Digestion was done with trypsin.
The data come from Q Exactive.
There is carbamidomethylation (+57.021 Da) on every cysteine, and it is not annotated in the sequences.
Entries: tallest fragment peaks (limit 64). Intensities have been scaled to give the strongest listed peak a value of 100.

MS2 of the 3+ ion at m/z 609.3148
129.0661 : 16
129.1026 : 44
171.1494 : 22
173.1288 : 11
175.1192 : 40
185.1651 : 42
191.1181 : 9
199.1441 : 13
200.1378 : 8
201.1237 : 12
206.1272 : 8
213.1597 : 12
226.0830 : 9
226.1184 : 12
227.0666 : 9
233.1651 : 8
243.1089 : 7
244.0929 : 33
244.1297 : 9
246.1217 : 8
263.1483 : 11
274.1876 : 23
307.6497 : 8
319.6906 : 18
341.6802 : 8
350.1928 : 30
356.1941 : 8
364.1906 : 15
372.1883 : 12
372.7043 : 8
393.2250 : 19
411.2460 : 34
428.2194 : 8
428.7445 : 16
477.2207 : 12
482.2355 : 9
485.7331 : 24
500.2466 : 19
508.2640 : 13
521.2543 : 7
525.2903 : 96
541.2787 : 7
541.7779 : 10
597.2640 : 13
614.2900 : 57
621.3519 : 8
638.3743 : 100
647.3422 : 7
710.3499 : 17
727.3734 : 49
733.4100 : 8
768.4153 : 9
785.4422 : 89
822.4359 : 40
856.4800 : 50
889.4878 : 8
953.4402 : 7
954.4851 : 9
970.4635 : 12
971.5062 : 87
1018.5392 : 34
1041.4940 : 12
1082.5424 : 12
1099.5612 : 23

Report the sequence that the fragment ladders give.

The precursor's neutral mass is 1824.923 Da, given m/z 609.3148 and charge 3+.

y ladder from the C-terminus, baseline water + proton = 19.018:
y1 175.1192: +156.1014 = R
y2 274.1876: +99.0684 = V
y3 411.2460: +137.0584 = H
y4 525.2903: +114.0443 = N
y5 638.3743: +113.0840 = L/I
y6 785.4422: +147.0679 = F
y7 856.4800: +71.0378 = A
y8 971.5062: +115.0262 = D
y9 1099.5612: +128.0550 = Q
Remainder from the last y ion to MH+: 726.37 = a gap (residues unknown)

Stepping through the b ions from the N-terminus, beginning from a proton (1.007):
b ion 129.0661: +128.0588 = a gap that may be Q, or A + G (this step gives no order)
b ion 244.0929: +115.0268 = D
b ion 372.1883: +128.0954 = K
b ion 500.2466: +128.0583 = Q
b ion 614.2900: +114.0434 = N
b ion 727.3734: +113.0834 = L/I
b ion 970.4635: +243.0901 = a gap that may be D + Q, or E + N, or G + W (this step gives no order)
b ion 1041.4940: +71.0305 = A

These steps get as far as [128.0588]DKQNLQDAFLNHVR, leaving the gaps open. Read L as L or I.

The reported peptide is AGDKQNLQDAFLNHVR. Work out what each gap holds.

128.0588: AG, 128.059 by calculation
The peptide's calculated mass is 1824.923 Da.

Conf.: near certain
Matched peaks: 638.3743 [y5] | 525.2903 [y4] | 785.4422 [y6] | 971.5062 [y8] | 614.2900 [b6] | 856.4800 [y7] | 727.3734 [b7] | 175.1192 [y1] | 411.2460 [y3] | 244.0929 [b3] | 485.7331 [b9++] | 274.1876 [y2] | 1099.5612 [y9] | 393.2250 [y6++] | 500.2466 [b5] | 319.6906 [y5++] | 710.3499 [b7-NH3] | 428.7445 [y7++] | 129.0661 [b2] | 364.1906 [b7++] | 597.2640 [b6-NH3] | 508.2640 [y4-NH3] | 1041.4940 [b10] | 372.1883 [b4] | 1082.5424 [y9-NH3] | 970.4635 [b9] | 477.2207 [b9-NH3++] | 263.1483 [y4++] | 541.7779 [y9-NH3++] | 244.1297 [internal DK] | 482.2355 [b5-H2O] | 226.0830 [b3-H2O] | 768.4153 [y6-NH3] | 954.4851 [y8-NH3] | 206.1272 [y3++] | 428.2194 [b8++] | 356.1941 [internal QNL] | 307.6497 [b6++] | 621.3519 [y5-NH3] | 541.2787 [y9-H2O++] | 953.4402 [b9-NH3] | 243.1089 [internal QN] | 521.2543 [b10++]